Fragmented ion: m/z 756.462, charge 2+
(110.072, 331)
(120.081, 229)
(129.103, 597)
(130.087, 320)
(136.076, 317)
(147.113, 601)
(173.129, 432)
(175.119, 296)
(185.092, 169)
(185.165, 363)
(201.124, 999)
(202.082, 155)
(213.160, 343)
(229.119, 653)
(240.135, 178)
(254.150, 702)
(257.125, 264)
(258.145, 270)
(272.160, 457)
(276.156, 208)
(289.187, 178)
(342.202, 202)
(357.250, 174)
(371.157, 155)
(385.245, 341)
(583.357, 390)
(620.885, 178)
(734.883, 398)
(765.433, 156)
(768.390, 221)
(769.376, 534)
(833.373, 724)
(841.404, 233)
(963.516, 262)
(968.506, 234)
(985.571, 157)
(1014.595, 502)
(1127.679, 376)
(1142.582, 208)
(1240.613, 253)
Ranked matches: {"ASLLITTRPVALEK": "good"}
Matched intensity: 34% | Protein match: NACHT, LRR and PYD domains-containing protein 3 (Nlrp3, Q8R4B8) | Organism: Mus musculus | Neutral mass: 1510.909 Da | Stretches of unproven order: A1-L3, T6-L12
Matched peaks:
- b3-H2O, 254.150
- y1, 147.113
- y1-H2O, 129.103
- y9, 1014.595
- b3, 272.160
- y10, 1127.679
- b4, 385.245
- y1-NH3, 130.087
- y2-H2O, 258.145
- y2, 276.156
- y11(2+), 620.885
- a4, 357.250

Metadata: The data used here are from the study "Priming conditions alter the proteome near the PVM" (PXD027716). Sample organism: Mus musculus. Conditions of this sample: strain: T. gondii ME49 expressing GFP and luciferase; material: bone marrow-derived dendritic cells; treatment: Toxoplasma gondii infection; time: 2 h post-infection. The protein sample was treated with trypsin for digestion. Mass spectrometer Q Exactive HF, fragmentation HCD.